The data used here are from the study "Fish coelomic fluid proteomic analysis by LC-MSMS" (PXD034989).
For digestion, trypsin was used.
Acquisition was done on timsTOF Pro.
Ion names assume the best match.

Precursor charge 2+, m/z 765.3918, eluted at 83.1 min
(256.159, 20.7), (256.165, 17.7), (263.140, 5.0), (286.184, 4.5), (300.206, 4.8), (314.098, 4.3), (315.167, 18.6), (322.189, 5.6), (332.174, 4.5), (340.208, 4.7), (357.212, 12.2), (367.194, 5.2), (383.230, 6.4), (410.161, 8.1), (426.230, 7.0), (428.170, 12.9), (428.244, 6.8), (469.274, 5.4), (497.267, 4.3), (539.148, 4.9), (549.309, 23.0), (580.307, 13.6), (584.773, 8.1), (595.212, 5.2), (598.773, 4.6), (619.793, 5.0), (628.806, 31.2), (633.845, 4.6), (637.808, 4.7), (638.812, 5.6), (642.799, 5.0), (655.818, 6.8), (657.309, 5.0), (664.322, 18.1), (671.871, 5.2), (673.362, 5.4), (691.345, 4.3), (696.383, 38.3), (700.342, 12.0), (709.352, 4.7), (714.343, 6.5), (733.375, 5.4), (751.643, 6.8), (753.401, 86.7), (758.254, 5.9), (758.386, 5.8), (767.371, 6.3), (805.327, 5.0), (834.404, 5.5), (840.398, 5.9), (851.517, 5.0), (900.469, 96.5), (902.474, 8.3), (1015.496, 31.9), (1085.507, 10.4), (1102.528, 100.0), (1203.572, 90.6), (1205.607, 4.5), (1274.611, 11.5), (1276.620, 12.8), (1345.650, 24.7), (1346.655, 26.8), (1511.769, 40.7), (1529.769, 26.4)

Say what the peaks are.
256.17 b3, 315.17 int AAAT, 322.19 y2, 428.24 b5, 497.27 b6-H2O, 549.31 y4, 628.81 y11-H2O^2, 637.81 y11^2, 664.32 y12-H2O^2, 696.38 y5, 700.34 y13-NH3^2, 753.40 y6, 834.40 b9, 900.47 y7, 1015.50 y8, 1085.51 y9-NH3, 1102.53 y9, 1203.57 y10, 1274.61 y11, 1345.65 y12, 1346.66 y12 iso1, 1529.77 p

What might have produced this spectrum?
LAAATSDFGFNLFR, confident, 99%

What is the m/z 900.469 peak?
That's y7 at m/z 900.469, in other words the last 7 residues (FGFNLFR), charge 1+.

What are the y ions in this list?
y2, y4, y5, y6, y7, y8, y9, y10, y11 and y12.

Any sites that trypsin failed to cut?
Zero missed sites.

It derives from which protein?
Pigment epithelium-derived factor (serpinf1, A0A6P6IUR7, Carassius auratus), residues 44 to 57 (not unique: other genes encoding it, 6).